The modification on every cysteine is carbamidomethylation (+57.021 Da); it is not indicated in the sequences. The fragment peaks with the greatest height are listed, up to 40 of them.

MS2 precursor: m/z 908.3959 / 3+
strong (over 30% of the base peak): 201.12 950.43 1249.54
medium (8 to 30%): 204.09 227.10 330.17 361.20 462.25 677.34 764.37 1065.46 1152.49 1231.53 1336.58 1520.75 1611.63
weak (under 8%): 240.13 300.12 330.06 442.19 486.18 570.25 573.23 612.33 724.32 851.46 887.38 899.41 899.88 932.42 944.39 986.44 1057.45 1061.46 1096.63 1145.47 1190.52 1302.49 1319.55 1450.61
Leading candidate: SLEPESQQSSAENSPSDGESSQTWR, probability 0.99
Modifications: none
Chemical formula: C109H167N33O49
Calculated mass: 2722.1590 Da
Mass error: +2.5 ppm
Share of listed intensity explained: 73%
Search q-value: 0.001
Organism: Mus musculus
Residues the ladder does not order: S1-L2, P4-Q8, S10-E12, G18-E19, S21-Q22, W24-R25
Annotation: {"y11": 1249.54, "b2": 201.12, "y8": 950.43, "y6": 764.37, "y10": 1152.49, "b3": 330.17, "y11-H2O": 1231.53, "y5": 677.34, "y3": 462.25, "y12": 1336.58, "y9": 1065.46, "internal-EP": 227.10, "y2": 361.20, "y12-NH3": 1319.55, "internal-PESQQ": 570.25, "b8": 899.41, "internal-PSD": 300.12, "y13": 1450.61, "internal-PESQ": 442.19, "y8-H2O": 932.42, "b9": 986.44, "internal-PSDGE": 486.18}

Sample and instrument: Origin (species): Mus musculus. Sample details: strain: NOD; material: pancreatic islets. Peptides were produced with trypsin as the protease. Recorded on timsTOF. These are deconvoluted peaks, so an ion of higher charge, the precursor included, can appear at its 1+ m/z.